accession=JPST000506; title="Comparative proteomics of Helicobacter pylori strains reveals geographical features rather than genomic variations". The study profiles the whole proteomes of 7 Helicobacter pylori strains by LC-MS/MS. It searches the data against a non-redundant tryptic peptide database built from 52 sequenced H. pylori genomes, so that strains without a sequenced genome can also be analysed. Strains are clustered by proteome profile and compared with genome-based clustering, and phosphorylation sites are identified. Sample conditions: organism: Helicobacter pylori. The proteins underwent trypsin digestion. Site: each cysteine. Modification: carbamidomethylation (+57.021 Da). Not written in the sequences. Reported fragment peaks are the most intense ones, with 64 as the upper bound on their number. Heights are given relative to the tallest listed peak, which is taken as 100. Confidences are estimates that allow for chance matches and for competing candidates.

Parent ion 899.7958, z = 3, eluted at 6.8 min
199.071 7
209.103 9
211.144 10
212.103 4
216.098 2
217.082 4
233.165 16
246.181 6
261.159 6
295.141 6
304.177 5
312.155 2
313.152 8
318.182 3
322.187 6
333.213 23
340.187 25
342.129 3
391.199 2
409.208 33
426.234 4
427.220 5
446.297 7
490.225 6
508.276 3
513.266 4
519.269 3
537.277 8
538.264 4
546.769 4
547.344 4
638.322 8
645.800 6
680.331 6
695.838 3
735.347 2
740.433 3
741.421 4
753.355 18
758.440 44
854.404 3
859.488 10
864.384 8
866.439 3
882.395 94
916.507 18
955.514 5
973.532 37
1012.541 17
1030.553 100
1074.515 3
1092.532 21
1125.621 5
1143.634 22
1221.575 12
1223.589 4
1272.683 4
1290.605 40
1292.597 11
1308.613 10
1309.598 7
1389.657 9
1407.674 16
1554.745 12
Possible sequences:
  HALSQTDEPIESVFIGGGTPNTLSVK	99%
Mods: none; Formula: C118H189N31O41; Calculated mass: 2696.3657 Da; Bonds covered: 21 of 25; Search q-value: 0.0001; Observed mass: 2696.366 Da; Residues whose order the peaks leave open: H1-A2, S4-Q5, P20-N21, V25-K26
Fragment ions: [(246.181, "y2"), (333.213, "y3"), (446.297, "y4"), (547.344, "y5"), (758.440, "y7"), (859.488, "y8"), (916.507, "y9"), (973.532, "y10"), (1030.553, "y11"), (1143.634, "y12"), (209.103, "b2"), (322.187, "b3"), (537.277, "b5"), (638.322, "b6"), (753.355, "b7"), (882.395, "b8"), (490.225, "b9^2"), (1092.532, "b10"), (546.769, "b10^2"), (1221.575, "b11"), (1308.613, "b12"), (1407.674, "b13"), (1554.745, "b14"), (740.433, "y7-18"), (741.421, "y7-17"), (955.514, "y10-18"), (1012.541, "y11-18"), (1125.621, "y12-18"), (1272.683, "y13-18"), (304.177, "b3-18"), (519.269, "b5-18"), (735.347, "b7-18"), (864.384, "b8-18"), (1074.515, "b10-18"), (1290.605, "b12-18"), (645.800, "b12-18^2"), (1389.657, "b13-18"), (854.404, "a8"), (199.071, "int(TD-18)"), (211.144, "int(PI)"), (212.103, "int(PN)"), (216.098, "int(SQ)"), (217.082, "int(TD)"), (233.165, "int(FI-28)"), (261.159, "int(FI)"), (295.141, "int(TPN-18)"), (313.152, "int(TPN)"), (318.182, "int(FIG)"), (340.187, "int(EPI)"), (342.129, "int(DEP)"), (426.234, "int(PNTL)"), (427.220, "int(PIES)"), (513.266, "int(PNTLS)")]